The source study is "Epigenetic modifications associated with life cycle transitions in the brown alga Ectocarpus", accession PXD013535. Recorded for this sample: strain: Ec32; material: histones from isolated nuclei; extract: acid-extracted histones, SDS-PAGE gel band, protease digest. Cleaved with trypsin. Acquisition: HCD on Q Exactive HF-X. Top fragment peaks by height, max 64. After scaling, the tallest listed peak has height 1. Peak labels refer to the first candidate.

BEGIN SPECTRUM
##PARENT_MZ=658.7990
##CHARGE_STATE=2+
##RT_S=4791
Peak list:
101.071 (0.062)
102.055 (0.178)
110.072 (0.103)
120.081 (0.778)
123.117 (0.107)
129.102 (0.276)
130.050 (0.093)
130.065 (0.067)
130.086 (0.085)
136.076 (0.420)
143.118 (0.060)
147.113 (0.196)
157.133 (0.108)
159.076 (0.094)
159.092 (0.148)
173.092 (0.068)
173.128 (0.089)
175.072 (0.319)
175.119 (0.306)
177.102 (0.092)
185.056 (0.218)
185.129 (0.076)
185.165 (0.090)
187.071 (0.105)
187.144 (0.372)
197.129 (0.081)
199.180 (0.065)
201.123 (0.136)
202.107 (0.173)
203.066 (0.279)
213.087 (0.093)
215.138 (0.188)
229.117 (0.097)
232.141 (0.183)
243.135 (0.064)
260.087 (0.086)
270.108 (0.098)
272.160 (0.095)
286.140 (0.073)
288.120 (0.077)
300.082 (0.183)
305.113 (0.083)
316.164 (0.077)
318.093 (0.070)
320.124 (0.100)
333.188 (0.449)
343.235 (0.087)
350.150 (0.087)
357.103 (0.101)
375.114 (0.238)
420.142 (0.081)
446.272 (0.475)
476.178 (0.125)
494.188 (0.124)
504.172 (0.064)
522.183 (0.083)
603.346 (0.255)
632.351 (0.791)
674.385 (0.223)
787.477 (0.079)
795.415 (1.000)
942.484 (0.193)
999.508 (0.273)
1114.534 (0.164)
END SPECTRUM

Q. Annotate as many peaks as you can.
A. 175.119 y(1) +R; 232.141 y(2) +G; 333.188 y(3) +T; 446.272 y(4) +I; 632.351 y(5) +W; 795.415 y(6) +Y; 942.484 y(7) +F; 999.508 y(8) +G; 1114.534 y(9) +D; 203.066 b(2) +DS; 318.093 b(3) +D; 375.114 b(4) +G; 522.183 b(5) +F; 316.164 y(3)-NH3; 185.056 b(2)-H2O; 300.082 b(3)-H2O; 357.103 b(4)-H2O; 504.172 b(5)-H2O; 175.072 a(2); 494.188 a(5); 159.076 internal TG; 187.144 internal IT-CO; 197.129 internal IT-H2O; 215.138 internal IT; 260.087 internal SDG; 272.160 internal ITG; 320.124 internal DGF; 350.150 internal YW; 120.081 F immonium; 136.076 Y immonium; 159.092 W immonium

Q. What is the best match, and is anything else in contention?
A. DSDGFYWITGR (99%)

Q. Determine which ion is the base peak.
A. Peak at m/z 795.415, assigned y(6): the last 6 residues (YWITGR), charge 1+.